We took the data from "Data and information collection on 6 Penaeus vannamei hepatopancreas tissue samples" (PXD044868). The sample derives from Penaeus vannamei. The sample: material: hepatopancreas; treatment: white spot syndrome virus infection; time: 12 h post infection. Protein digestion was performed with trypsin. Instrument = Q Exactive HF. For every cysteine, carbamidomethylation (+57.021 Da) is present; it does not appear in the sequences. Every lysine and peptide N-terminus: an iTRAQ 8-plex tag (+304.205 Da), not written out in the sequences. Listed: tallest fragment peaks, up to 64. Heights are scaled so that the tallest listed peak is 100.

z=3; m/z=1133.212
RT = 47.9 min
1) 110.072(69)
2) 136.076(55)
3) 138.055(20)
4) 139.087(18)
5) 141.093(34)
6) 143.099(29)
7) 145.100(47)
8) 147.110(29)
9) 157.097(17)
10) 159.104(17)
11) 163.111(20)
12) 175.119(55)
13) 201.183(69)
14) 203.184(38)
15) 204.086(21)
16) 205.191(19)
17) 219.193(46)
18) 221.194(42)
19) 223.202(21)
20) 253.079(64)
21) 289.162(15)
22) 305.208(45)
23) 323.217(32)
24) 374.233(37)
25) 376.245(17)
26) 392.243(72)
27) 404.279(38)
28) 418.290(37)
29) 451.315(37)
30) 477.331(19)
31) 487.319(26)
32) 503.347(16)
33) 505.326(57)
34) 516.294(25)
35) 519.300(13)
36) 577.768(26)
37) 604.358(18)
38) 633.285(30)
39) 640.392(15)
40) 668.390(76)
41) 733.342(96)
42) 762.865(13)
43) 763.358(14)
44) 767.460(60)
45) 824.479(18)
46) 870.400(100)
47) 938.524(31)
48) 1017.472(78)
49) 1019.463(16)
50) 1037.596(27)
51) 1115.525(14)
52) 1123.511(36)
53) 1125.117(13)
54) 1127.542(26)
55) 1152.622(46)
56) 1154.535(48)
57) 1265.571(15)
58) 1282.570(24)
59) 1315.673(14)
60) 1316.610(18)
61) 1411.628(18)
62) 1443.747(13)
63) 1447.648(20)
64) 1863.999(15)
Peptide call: SIYVGNVDYGATAEELEQHFHGCGAVNR
Reliability: near certain
Modifications: only the fixed ones
Theoretical neutral mass: 3396.6100 Da
Share of listed intensity explained: 57%
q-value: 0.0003
Organism: Penaeus vannamei
Stretches of unproven order: G10-A11, T12-E15, G22-C23, G24-V26
Assigned peaks: 870.400: y8, 733.342: y7, 1017.472: y9, 668.390: b3, 392.243: b1, 110.072: H immonium, 767.460: b4, 505.326: b2, 136.076: Y immonium, 175.119: y1, 1154.535: y10, 1152.622: b8, 1123.511: y20++, 938.524: b6, 633.285: y11-NH3++, 1037.596: b7, 1127.542: precursor-NH3+++, 487.319: b2-H2O, 577.768: y10++, 516.294: y5, 1282.570: y11, 477.331: a2, 1411.628: y12, 824.479: b5, 157.097: int(VG), 289.162: y2, 640.392: a3, 1265.571: y11-NH3, 1315.673: b9, 762.865: y13++, 1443.747: b11